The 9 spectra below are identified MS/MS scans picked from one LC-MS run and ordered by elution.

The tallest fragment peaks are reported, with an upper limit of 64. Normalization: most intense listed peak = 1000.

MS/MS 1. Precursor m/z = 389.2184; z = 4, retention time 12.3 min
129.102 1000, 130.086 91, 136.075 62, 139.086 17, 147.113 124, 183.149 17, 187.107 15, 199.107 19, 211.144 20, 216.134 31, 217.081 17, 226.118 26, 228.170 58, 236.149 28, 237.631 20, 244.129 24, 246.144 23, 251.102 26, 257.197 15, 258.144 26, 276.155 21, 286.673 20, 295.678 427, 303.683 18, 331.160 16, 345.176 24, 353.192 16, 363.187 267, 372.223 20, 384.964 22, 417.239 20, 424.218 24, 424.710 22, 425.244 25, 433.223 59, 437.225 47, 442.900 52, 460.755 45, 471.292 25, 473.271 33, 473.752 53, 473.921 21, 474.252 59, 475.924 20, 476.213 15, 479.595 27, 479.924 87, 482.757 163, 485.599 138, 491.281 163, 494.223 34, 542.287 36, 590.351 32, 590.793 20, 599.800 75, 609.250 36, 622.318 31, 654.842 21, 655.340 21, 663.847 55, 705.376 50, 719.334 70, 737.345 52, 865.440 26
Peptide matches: {"VKKDYSKDVKSEK": "almost certain"}
Modifications: none; Formula: C68H116N18O23; Organism: Homo sapiens; Measured neutral mass: 1552.844 Da
Marked peaks:
ion	m/z
y1-H2O	129.102
y1-NH3	130.086
Y immonium	136.075
y1	147.113
b2-NH3	211.144
int(SK)	216.134
int(SE)	217.081
b2	228.170
b4^2	236.149
y4-NH3^2	237.631
int(KD)	244.129
y4^2	246.144
int(YS)	251.102
int(KK)	257.197
y2-H2O	258.144
y2	276.155
y5-H2O^2	286.673
y5^2	295.678
int(SKD)	331.160
y3-H2O	345.176
y6^2	353.192
y3	363.187
int(KKD)	372.223
precursor-NH3^4	384.964
y7^2	417.239
b7^2	425.244
y11^3	442.900
y8^2	460.755
b4	471.292
y4-H2O	473.271
b8-H2O^2	473.752
y4-NH3	474.252
b8^2	482.757
y12^3	485.599
y4	491.281
int(KDYS)	494.223
y9^2	542.287
y5	590.351
y10-H2O^2	590.793
y10^2	599.800
y11-H2O^2	654.842
y11-NH3^2	655.340
y11^2	663.847
y6	705.376

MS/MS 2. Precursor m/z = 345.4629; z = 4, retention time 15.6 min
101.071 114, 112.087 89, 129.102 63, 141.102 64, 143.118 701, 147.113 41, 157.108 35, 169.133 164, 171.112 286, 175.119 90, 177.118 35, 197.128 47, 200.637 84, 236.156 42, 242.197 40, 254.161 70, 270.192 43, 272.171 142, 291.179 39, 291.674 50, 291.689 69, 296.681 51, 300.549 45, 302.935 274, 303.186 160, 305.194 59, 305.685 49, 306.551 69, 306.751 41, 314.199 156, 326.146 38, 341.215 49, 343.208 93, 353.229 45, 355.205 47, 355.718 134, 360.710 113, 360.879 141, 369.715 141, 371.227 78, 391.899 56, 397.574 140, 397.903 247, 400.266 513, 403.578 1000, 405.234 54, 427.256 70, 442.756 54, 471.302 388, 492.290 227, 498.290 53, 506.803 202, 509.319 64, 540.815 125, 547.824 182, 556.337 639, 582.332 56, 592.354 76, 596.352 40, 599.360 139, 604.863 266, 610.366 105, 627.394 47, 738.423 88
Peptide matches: {"VAPVRVGTQAPRK": "almost certain"}
Modifications: none; Formula: C60H107N21O16; Organism: Homo sapiens; Measured neutral mass: 1377.822 Da
Marked peaks:
ion	m/z
Q immonium	101.071
R-NH3 immonium	112.087
y1-H2O	129.102
a2	143.118
y1	147.113
int(PV-CO)	169.133
b2	171.112
int(PV)	197.128
y3^2	200.637
y4^2	236.156
int(PR)	254.161
y5-NH3^2	291.674
y11^4	302.935
y11^4+i	303.186
int(PVR)	353.229
y10^3	371.227
y3	400.266
y11^3	403.578
y12^3	427.256
y4	471.302
y9-NH3^2	498.290
y9^2	506.803
int(PVRVG)	509.319
y10-NH3^2	547.824
y10^2	556.337
y5-NH3	582.332
y11-NH3^2	596.352
y5	599.360
y11^2	604.863
int(PVRVGT)	610.366

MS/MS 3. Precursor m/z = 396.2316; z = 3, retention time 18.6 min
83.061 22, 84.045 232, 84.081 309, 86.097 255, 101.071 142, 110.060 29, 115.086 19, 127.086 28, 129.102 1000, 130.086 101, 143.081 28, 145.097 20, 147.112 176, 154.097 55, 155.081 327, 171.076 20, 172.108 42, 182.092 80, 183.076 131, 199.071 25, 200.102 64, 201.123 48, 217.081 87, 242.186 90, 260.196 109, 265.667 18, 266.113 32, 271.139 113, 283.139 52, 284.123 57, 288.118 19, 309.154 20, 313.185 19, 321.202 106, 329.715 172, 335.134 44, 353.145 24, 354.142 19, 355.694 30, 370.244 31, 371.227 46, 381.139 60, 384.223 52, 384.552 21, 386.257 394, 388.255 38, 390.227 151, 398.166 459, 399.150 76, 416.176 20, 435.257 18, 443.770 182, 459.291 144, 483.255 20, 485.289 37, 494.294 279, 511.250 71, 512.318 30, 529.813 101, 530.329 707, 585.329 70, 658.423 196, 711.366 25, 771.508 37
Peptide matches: {"QATDLKAAQLK": "almost certain"}
Modifications: none; Formula: C51H91N15O17; Organism: Homo sapiens; Measured neutral mass: 1185.673 Da
Marked peaks:
ion	m/z
Q-NH3 immonium	84.045
K-NH3 immonium	84.081
L/I immonium	86.097
a1	101.071
int(AA-CO)	115.086
y1-H2O	129.102
y1-NH3	130.086
int(AA)	143.081
y1	147.112
a2	172.108
b2-H2O	182.092
b2-NH3	183.076
int(TD-H2O)	199.071
b2	200.102
int(TD)	217.081
y2-H2O	242.186
y2	260.196
y5^2	265.667
int(AAQ)	271.139
b3-H2O	283.139
b3-NH3	284.123
int(ATD)	288.118
int(AQL)	313.185
y6-NH3^2	321.202
y6^2	329.715
b7-H2O^2	355.694
y3-H2O	370.244
y3-NH3	371.227
int(AAQL)	384.223
y7^2	386.257
y3	388.255
precursor-H2O^3	390.227
b4-H2O	398.166
b4-NH3	399.150
b4	416.176
y8-NH3^2	435.257
y8^2	443.770
y4	459.291
y9-H2O^2	485.289
y9^2	494.294
b5-H2O	511.250
y10^2	529.813
y5	530.329
y6	658.423
b7-NH3	711.366
y7	771.508

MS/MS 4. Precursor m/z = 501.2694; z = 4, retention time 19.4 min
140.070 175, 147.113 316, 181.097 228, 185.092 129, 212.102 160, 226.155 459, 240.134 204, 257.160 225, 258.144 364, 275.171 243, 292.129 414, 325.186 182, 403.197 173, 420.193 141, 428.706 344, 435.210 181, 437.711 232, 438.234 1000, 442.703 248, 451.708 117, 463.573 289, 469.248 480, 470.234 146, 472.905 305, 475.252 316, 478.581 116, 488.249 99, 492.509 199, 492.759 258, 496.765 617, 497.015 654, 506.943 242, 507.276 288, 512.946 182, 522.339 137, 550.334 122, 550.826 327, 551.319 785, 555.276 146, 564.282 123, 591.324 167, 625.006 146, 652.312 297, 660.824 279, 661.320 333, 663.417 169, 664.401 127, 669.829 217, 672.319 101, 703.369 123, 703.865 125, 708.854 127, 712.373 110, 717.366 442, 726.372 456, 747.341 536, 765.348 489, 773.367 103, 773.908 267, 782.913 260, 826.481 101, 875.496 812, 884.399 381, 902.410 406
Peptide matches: {"ETTRYNHPKPNLLYQK": "almost certain"}
Modifications: none; Formula: C90H140N26O26; Organism: Homo sapiens; Measured neutral mass: 2001.048 Da
Marked peaks:
ion	m/z
y1	147.113
int(PN)	212.102
int(PK)	226.155
y2-H2O	257.160
y2-NH3	258.144
y2	275.171
int(YQ)	292.129
int(PNL)	325.186
y3	438.234
b7-H2O^2	442.703
b7^2	451.708
b4-H2O	470.234
b4	488.249
precursor-H2O^4	496.765
precursor-NH3^4	497.015
int(PKPNL)	550.334
y9^2	550.826
y4	551.319
b9-H2O^2	555.276
b9^2	564.282
y14^3	591.324
y15^3	625.006
b11-H2O^2	660.824
b11-NH3^2	661.320
int(PKPNLL)	663.417
y5	664.401
b11^2	669.829
b12-H2O^2	717.366
b12^2	726.372
b6-H2O	747.341
b6	765.348
b13-H2O^2	773.908
b13^2	782.913
y7	875.496
b7-H2O	884.399
b7	902.410

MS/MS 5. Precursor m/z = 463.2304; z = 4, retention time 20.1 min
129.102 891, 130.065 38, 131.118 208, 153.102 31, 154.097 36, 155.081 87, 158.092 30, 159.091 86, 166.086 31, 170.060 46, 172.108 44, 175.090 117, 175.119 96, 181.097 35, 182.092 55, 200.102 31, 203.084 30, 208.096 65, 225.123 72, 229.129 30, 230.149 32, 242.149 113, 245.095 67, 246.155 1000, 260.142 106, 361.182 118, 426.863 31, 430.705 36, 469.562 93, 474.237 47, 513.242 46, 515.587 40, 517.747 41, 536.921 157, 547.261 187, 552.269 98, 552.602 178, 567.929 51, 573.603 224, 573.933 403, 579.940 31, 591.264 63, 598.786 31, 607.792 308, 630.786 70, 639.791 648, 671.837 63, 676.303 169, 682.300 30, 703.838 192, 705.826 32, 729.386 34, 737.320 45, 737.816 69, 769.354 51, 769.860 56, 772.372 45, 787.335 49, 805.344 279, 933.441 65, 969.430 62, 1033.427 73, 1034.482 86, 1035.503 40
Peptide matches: {"IQAMKPM[Oxidation]TKEEWDAR": "almost certain"}
Modifications: oxidation on M7; Formula: C79H128N22O25S2; Organism: Homo sapiens; Measured neutral mass: 1848.892 Da
Marked peaks:
ion	m/z
y1-NH3	158.092
W immonium	159.091
int(QA-CO)	172.108
int(AM-CO)	175.090
y1	175.119
y3^2	181.097
int(QA)	200.102
int(AM)	203.084
b2-NH3	225.123
y2-NH3	229.129
int(TK)	230.149
b2	242.149
int(PM[Oxidation])	245.095
y2	246.155
int(MK)	260.142
y3	361.182
y10^3	426.863
y11^3	469.562
int(KPM[Oxidation]T)	474.237
y12^3	513.242
y8^2	517.747
y13^3	536.921
y4	547.261
y9^2	591.264
y10-CH4SO^2	607.792
y10-H2O^2	630.786
y10^2	639.791
y11-CH4SO^2	671.837
y5	676.303
y11^2	703.838
y12^2	769.354
y12^2+i	769.860
y6-H2O	787.335
y6	805.344
y7	933.441
y8	1034.482

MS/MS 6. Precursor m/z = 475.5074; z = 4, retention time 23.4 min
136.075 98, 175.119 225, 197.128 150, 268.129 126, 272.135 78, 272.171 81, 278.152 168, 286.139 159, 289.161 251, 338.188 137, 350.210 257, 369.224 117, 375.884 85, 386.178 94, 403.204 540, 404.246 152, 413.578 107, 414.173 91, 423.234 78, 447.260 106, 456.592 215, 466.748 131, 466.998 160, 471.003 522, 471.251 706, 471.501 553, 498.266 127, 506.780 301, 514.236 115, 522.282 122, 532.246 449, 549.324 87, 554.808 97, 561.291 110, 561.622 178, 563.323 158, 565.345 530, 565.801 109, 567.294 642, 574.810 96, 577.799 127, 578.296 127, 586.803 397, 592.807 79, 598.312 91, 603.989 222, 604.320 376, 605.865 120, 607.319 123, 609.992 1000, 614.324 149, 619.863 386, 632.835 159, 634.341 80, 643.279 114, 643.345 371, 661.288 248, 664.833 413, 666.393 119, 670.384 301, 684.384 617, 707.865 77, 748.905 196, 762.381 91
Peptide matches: {"AKREELERILEENNR": "almost certain"}
Modifications: none; Formula: C78H135N27O28; Organism: Homo sapiens; Measured neutral mass: 1898.000 Da
Marked peaks:
ion	m/z
y1	175.119
y2-NH3	272.135
y2	289.161
b8^3	338.188
b9^3	375.884
y3-NH3	386.178
y3	403.204
b10^3	413.578
b11^3	456.592
precursor-H2O^4	471.003
precursor-NH3^4	471.251
precursor-NH3^4+i	471.501
b8-NH3^2	498.266
b8^2	506.780
y4-H2O	514.236
y8^2	522.282
y4	532.246
b9-NH3^2	554.808
b9^2	563.323
y13^3	567.294
y9-H2O^2	577.799
y9-H2O^2+i	578.296
y9^2	586.803
y14^3	609.992
b5	614.324
b10^2	619.863
y10-H2O^2	634.341
y5-H2O	643.279
y10^2	643.345
y5	661.288
b11^2	684.384
y11^2	707.865
b12^2	748.905

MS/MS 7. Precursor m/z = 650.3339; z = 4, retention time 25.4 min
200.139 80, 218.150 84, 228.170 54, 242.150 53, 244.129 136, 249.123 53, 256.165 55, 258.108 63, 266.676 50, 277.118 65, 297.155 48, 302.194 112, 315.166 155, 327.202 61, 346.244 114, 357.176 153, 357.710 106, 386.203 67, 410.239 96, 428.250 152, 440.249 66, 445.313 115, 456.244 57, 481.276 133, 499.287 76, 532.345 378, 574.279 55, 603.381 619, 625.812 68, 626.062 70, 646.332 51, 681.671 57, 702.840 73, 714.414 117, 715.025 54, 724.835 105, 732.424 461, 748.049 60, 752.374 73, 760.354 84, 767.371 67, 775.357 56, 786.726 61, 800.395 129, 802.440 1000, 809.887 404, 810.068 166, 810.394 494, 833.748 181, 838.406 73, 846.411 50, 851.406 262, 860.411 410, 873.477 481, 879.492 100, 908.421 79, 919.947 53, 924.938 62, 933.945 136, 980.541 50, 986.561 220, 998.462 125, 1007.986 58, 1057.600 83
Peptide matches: {"VAADVKEYERENVDTFEASVKAK": "almost certain"}
Modifications: none; Formula: C113H180N30O40; Organism: Homo sapiens; Measured neutral mass: 2597.306 Da
Marked peaks:
ion	m/z
y2-H2O	200.139
y2	218.150
int(VK)	228.170
b3	242.150
int(TF)	249.123
int(AAD)	258.108
y5^2	266.676
int(FE)	277.118
y6^2	302.194
y3	346.244
b4	357.176
y7-H2O^2	357.710
a5	428.250
y8^2	440.249
y4	445.313
b5	456.244
y5	532.345
y6	603.381
y12-NH3^2	646.332
b12^2	702.840
y7-H2O	714.414
y18^3	715.025
y7	732.424
y19^3	748.049
b13^2	752.374
b14^2	809.887
y21^3	810.068
b14^2+i	810.394
y22^3	833.748
b15-H2O^2	851.406
b15^2	860.411
y8	879.492
b16-H2O^2	924.938
b16^2	933.945
y9	980.541
b17^2	998.462
y17^2	1007.986

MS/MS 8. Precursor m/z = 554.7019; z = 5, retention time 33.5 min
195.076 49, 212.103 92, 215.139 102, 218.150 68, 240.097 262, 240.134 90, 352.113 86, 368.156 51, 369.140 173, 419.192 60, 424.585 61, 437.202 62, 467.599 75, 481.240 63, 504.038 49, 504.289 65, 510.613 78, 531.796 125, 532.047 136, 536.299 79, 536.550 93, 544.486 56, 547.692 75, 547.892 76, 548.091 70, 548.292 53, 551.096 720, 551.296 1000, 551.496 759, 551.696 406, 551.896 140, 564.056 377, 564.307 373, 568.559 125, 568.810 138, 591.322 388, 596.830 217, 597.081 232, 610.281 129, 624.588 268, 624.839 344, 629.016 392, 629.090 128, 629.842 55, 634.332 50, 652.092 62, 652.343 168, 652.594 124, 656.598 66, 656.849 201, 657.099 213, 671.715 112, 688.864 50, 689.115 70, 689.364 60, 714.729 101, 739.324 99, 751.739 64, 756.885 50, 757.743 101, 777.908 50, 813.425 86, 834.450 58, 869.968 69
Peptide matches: {"QQEIEEKLIEEETARRVEELVAK": "highly likely"}
Modifications: none; Formula: C118H201N33O43; Organism: Homo sapiens; Measured neutral mass: 2768.473 Da
Marked peaks:
ion	m/z
y2	218.150
b2-NH3	240.097
b3-H2O	368.156
b3-NH3	369.140
y11^3	424.585
y12^3	467.599
b4-H2O	481.240
y13^3	510.613
precursor-H2O^5	551.096
precursor-NH3^5	551.296
precursor-NH3^5+i	551.496
precursor-NH3^5+2i	551.696
precursor-NH3^5+3i	551.896
y15^3	591.322
b5-H2O	610.281
y16^3	629.016
y17^3	671.715
y18^3	714.729
b6-H2O	739.324
y19^3	757.743

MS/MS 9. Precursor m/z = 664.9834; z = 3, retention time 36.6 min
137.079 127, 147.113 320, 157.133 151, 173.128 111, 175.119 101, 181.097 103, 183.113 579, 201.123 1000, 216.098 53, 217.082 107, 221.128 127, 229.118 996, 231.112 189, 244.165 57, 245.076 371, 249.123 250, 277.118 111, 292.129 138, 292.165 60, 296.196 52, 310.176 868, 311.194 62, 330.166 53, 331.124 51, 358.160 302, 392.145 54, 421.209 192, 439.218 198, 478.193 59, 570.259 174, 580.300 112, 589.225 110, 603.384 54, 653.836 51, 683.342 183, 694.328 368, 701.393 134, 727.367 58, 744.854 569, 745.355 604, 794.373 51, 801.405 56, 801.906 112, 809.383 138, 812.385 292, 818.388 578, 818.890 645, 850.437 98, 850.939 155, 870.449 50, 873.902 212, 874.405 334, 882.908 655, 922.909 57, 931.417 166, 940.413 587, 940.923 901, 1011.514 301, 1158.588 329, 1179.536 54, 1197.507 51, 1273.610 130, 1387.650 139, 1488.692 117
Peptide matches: {"LDEFTNDFAKELMEYK": "almost certain"}
Modifications: none; Formula: C90H133N19O30S; Organism: Homo sapiens; Measured neutral mass: 1991.928 Da
Marked peaks:
ion	m/z
y1	147.113
a2	201.123
int(TN)	216.098
int(DE-CO)	217.082
int(FT-CO)	221.128
b2	229.118
int(FT-H2O)	231.112
int(DE)	245.076
int(FT)	249.123
y4-NH3^2	277.118
y2-H2O	292.165
y2	310.176
a3	330.166
int(TND)	331.124
b3	358.160
int(DEF)	392.145
y3-H2O	421.209
y3	439.218
int(FTND)	478.193
y4	570.259
y5	683.342
y11^2	694.328
y12^2	744.854
y12^2+i	745.355
y6-H2O	794.373
y13-H2O^2	809.383
y6	812.385
y13^2	818.388
y13^2+i	818.890
y14-H2O^2	873.902
y14-H2O^2+i	874.405
y14^2	882.908
y15-H2O^2	931.417
y8	1011.514
y9	1158.588
y10	1273.610
y11	1387.650
y12	1488.692

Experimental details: Sample origin: Homo sapiens. Sample details: strain: HEK293T; material: cells. The digestion used trypsin. The technique used to fragment the peptides was HCD.